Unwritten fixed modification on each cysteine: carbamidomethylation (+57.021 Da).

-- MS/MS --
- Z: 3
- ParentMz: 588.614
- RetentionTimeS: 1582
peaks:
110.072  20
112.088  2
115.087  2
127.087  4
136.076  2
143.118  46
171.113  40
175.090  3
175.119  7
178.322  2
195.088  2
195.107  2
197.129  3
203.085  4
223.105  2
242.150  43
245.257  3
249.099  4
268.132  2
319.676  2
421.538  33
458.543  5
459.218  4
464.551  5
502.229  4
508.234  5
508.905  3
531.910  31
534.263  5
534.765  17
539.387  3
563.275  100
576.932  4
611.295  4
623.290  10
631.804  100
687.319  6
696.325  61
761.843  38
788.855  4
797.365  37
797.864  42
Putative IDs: {"GLAMEHGGSYARAGGSSR": "90%"}
Modified residues: none | Protein: Plasmalemma vesicle-associated protein (PLVAP, Q9BX97) | Residues: 2-19 | Order not shown by the fragments: G1-L2, M4-E5, G8-R12, A13-S17
Annotated peaks: 110.072 [imm. H]; 112.088 [imm. R-NH3]; 136.076 [imm. Y]; 143.118 [a_2]; 171.113 [b_2]; 175.090 [int(AM-CO)]; 175.119 [y_1]; 195.088 [int(HG)]; 203.085 [int(AM)]; 242.150 [b_3]; 502.229 [b_5]; 508.234 [y_15^3]; 531.910 [y_16^3]; 534.263 [y_6]; 534.765 [y_11^2]; 563.275 [y_12^2]; 623.290 [y_13-NH3^2]; 631.804 [y_13^2]; 687.319 [y_14-H2O^2]; 761.843 [y_15^2]; 788.855 [y_16-NH3^2]; 797.365 [y_16^2]; 797.864 [y_16^2 iso1]

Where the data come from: Sample: Homo sapiens. The enzyme used for digestion was trypsin. Fragmentation was carried out by HCD.